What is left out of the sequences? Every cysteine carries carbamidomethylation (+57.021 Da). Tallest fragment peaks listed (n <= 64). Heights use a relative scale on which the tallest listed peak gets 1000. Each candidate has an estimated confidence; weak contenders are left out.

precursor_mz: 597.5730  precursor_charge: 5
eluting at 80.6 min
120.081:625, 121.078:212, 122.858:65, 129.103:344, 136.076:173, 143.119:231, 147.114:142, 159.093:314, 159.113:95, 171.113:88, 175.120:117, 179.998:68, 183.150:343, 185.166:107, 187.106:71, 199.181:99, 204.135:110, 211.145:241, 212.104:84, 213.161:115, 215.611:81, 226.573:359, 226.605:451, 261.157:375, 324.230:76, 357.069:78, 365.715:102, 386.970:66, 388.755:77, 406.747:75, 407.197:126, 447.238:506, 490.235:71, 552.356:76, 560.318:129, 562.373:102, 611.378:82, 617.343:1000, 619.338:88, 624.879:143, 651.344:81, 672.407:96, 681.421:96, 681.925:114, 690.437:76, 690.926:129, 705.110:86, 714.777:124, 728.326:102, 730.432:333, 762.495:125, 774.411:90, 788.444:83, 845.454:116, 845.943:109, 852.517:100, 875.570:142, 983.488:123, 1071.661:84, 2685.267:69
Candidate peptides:
#1 LVVHITKNFLTLPNIKVPLILGIWGGK [90%]
Mods: none
Molecular formula: C145H239N35O32
Precursor error: +4.5 ppm
Intensity explained: 62%
Backbone bonds with an ion: 12 of 26
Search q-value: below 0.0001
Order not fixed by the main ion series: L1-V2, V3-I5, T6-L12, P13-I15, V17-I20
What each peak is: 617.343 (y(6)), 120.081 (Imm-F), 447.238 (y(4)), 261.157 (y(3)), 129.103 (y(1)-H2O), 183.150 (int(LP-CO)), 730.432 (y(7)), 159.093 (Imm-W), 211.145 (int(LP)), 143.119 (int(LG-CO)), 624.879 (b(11)-H2O(2+)), 147.114 (y(1)), 560.318 (y(5)), 213.161 (b(2)), 681.925 (b(12)-H2O(2+) iso1), 204.135 (y(2)), 185.166 (a(2)), 365.715 (y(7)(2+)), 562.373 (b(5)), 852.517 (b(15)(2+)), 681.421 (b(12)-H2O(2+)), 171.113 (int(LG)), 212.104 (int(PN)), 611.378 (b(16)(3+)), 215.611 (y(4)-NH3(2+)), 690.437 (b(12)(2+)), 552.356 (int(PNIKV)), 324.230 (int(PLI)), 187.106 (y(2)-NH3)

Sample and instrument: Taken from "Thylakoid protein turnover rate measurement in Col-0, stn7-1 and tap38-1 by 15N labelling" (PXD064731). The sample under study is from Arabidopsis thaliana. The sample: strain: Col-0; genotype: wild type; treatment: 15N metabolic labelling. The digesting enzyme was trypsin. Peptides were fragmented with HCD and the spectra were recorded on Orbitrap Exploris 240.